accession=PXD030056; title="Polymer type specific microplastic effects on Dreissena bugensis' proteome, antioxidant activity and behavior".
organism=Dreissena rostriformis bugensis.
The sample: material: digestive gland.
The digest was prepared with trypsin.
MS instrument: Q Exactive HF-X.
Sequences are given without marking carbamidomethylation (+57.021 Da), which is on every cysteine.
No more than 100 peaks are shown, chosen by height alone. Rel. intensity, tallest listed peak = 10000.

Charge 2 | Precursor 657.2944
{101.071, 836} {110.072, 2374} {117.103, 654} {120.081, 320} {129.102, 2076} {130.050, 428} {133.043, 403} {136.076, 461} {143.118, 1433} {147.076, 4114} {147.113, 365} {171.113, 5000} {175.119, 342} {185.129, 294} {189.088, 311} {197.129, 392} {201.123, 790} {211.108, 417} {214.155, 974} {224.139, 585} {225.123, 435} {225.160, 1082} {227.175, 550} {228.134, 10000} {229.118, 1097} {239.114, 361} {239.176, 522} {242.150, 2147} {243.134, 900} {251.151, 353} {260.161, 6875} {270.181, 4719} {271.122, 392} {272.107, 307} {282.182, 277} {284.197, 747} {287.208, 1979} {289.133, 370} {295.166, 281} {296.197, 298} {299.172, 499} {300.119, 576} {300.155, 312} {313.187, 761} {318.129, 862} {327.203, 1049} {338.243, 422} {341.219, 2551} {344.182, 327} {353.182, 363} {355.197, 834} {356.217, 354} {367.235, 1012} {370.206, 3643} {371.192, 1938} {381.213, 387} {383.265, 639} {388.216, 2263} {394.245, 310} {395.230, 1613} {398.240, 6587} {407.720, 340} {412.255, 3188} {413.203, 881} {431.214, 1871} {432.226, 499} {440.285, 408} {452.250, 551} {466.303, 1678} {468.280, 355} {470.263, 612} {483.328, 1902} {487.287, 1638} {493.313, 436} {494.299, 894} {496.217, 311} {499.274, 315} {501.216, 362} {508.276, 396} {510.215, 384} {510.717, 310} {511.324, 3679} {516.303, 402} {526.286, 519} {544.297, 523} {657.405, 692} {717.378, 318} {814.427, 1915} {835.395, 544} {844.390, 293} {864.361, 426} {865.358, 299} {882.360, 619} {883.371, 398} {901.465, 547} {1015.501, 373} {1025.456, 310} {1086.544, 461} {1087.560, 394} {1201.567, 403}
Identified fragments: nothing assigned
Possible identities: none found